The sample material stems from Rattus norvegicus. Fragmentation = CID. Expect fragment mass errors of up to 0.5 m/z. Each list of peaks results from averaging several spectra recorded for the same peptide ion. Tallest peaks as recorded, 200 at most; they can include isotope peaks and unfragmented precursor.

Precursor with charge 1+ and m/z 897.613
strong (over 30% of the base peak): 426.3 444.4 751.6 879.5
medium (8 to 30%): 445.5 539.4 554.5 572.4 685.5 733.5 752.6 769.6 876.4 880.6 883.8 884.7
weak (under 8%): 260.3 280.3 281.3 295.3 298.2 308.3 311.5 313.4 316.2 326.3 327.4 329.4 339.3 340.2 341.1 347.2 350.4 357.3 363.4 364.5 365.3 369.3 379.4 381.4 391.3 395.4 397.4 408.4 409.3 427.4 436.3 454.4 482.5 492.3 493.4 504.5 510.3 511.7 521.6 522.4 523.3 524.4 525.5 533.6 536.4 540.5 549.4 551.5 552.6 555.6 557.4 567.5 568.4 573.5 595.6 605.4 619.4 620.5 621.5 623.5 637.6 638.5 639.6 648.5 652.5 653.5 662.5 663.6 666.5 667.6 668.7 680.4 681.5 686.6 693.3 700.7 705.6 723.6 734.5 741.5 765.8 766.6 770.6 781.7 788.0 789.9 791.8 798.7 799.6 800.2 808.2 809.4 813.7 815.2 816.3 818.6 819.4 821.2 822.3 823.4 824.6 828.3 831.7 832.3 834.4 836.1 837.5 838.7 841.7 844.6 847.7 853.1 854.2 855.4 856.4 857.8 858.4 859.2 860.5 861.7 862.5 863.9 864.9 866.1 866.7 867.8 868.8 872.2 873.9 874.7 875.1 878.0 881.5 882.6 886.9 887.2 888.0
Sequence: VLIKPSIK
Reliability: 0.99
PTMs: none; Bond coverage: 4 of 7; From protein: Flavin-containing monooxygenase 1 (Fmo1, P36365); Protein positions: 297-304; Organism: Rattus norvegicus
Fragment annotation: 426.3 y4-H2O or a4; 444.4 y4; 445.5 y4 M+1; 554.5 y5-H2O; 555.6 y5-H2O M+1; 572.4 y5; 573.5 y5 M+1; 685.5 y6; 686.6 y6 M+1; 733.5 b7-H2O; 734.5 b7-H2O M+1; 751.6 b7; 752.6 b7 M+1